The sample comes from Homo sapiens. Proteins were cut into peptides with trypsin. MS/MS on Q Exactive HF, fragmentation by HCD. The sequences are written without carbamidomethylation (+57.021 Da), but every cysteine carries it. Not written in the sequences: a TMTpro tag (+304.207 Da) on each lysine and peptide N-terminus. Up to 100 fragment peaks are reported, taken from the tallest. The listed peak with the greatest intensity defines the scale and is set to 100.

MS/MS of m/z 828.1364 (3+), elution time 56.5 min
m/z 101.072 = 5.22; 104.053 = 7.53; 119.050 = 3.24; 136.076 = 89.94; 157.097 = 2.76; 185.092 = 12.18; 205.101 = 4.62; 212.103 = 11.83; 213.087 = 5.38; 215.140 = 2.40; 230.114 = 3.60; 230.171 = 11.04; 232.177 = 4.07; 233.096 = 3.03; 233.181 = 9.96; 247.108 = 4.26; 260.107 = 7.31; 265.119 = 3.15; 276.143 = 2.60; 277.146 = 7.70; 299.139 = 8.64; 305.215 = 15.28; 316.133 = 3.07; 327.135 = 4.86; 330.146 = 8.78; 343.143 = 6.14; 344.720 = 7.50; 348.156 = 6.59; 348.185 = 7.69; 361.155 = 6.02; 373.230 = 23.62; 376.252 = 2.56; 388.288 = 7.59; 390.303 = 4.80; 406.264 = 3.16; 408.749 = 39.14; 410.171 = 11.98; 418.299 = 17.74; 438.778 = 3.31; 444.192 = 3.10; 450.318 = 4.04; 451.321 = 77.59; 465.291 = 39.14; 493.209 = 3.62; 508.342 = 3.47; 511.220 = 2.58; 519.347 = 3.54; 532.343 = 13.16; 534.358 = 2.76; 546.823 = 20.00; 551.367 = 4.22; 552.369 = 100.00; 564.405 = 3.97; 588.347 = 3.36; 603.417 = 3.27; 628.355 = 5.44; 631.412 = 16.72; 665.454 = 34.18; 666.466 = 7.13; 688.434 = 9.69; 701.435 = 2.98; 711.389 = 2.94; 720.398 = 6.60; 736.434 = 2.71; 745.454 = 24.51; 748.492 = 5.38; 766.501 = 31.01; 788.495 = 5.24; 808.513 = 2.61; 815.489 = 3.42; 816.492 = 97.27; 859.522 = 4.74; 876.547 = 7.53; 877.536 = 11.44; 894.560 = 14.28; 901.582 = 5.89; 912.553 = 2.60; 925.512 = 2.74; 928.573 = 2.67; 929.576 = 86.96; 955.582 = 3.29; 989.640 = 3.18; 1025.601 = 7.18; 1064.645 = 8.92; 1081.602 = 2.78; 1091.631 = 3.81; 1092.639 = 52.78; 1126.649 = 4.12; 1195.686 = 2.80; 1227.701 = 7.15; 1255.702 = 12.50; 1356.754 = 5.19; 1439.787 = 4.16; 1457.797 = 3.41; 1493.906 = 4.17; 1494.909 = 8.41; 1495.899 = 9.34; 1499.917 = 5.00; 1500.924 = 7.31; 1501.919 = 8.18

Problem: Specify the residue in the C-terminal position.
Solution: K = lysine.

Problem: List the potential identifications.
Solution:
1) LNVGGALYYTTMQTLTK (confidence 0.99)

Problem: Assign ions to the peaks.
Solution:
| m/z | ion |
|---|---|
| 451.321 | y1 |
| 552.369 | y2 |
| 665.454 | y3 |
| 766.501 | y4 |
| 894.560 | y5 |
| 1025.601 | y6 |
| 1126.649 | y7 |
| 1227.701 | y8 |
| 418.299 | b1 |
| 532.343 | b2 |
| 631.412 | b3 |
| 688.434 | b4 |
| 745.454 | b5 |
| 816.492 | b6 |
| 929.576 | b7 |
| 1092.639 | b8 |
| 1255.702 | b9 |
| 1356.754 | b10 |
| 1457.797 | b11 |
| 534.358 | y2-H2O |
| 748.492 | y4-H2O |
| 876.547 | y5-H2O |
| 877.536 | y5-NH3 |
| 438.778 | y5-H2O²⁺ |
| 912.553 | b7-NH3 |
| 1439.787 | b11-H2O |
| 390.303 | a1 |
| 603.417 | a3 |
| 788.495 | a6 |
| 901.582 | a7 |
| 1064.645 | a8 |
| 157.097 | internal VG |
| 205.101 | internal TM-CO |
| 212.103 | internal QT-H2O |
| 215.140 | internal TL |
| 230.114 | internal QT |
| 233.096 | internal TM |
| 247.108 | internal YT-H2O |
| 260.107 | internal MQ |
| 265.119 | internal YT |
| 299.139 | internal YY-CO |
| 327.135 | internal YY |
| 343.143 | internal TMQ-H2O |
| 361.155 | internal TMQ |
| 101.072 | imm(Q) |
| 104.053 | imm(M) |
| 136.076 | imm(Y) |
| 305.215 | whole tag |

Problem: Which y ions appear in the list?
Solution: y1, y2, y3, y4, y5, y6, y7 and y8.